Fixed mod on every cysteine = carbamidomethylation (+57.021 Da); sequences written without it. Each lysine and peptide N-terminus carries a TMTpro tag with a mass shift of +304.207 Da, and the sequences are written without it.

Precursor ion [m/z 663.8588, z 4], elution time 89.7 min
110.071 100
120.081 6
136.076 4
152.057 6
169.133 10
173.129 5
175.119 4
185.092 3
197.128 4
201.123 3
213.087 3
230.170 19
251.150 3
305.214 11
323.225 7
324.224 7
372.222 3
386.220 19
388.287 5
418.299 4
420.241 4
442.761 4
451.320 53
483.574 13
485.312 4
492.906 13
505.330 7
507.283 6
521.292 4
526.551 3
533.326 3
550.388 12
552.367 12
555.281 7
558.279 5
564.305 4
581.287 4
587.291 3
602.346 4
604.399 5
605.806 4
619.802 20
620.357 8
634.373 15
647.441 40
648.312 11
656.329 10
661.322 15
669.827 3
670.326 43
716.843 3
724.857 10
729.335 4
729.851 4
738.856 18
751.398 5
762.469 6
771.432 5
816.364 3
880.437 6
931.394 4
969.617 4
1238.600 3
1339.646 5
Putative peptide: GDREAFEETHLTSLDPVK (confidence 0.90)
Molecular formula: C104[13C]14H188N26[15N]4O38 | Precursor mass error: +0.3 ppm
Marked peaks:
110.071 100 imm. H
120.081 6 imm. F
136.076 4 ?
152.057 6 ?
169.133 10 int(PV-28)
173.129 5 int(SL-28)
175.119 4 ?
185.092 3 int(DP-28)
197.128 4 int(PV)
201.123 3 int(SL)
213.087 3 int(DP)
230.170 19 ?
251.150 3 int(HL)
305.214 11 tag ion
323.225 7 ?
324.224 7 y3^2+
372.222 3 ?
386.220 19 ?
388.287 5 ?
418.299 4 ?
420.241 4 ?
442.761 4 ?
451.320 53 y1
483.574 13 ?
485.312 4 ?
492.906 13 b10^3+
505.330 7 ?
507.283 6 ?
521.292 4 ?
526.551 3 ?
533.326 3 ?
550.388 12 y2
552.367 12 ?
555.281 7 b7^2+
558.279 5 ?
564.305 4 ?
581.287 4 ?
587.291 3 ?
602.346 4 ?
604.399 5 ?
605.806 4 ?
619.802 20 b8^2+
620.357 8 ?
634.373 15 ?
647.441 40 y3
648.312 11 ?
656.329 10 ?
661.322 15 b9-18^2+
669.827 3 ?
670.326 43 b9^2+
716.843 3 ?
724.857 10 ?
729.335 4 ?
729.851 4 b10-18^2+
738.856 18 b10^2+
751.398 5 ?
762.469 6 y4
771.432 5 ?
816.364 3 ?
880.437 6 b13-18^2+
931.394 4 ?
969.617 4 ?
1238.600 3 b8
1339.646 5 b9

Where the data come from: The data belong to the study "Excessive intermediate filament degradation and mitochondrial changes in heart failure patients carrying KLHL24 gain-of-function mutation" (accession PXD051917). Origin (species): Homo sapiens. Digestion was done with trypsin. Acquired on Orbitrap Exploris 480 with HCD.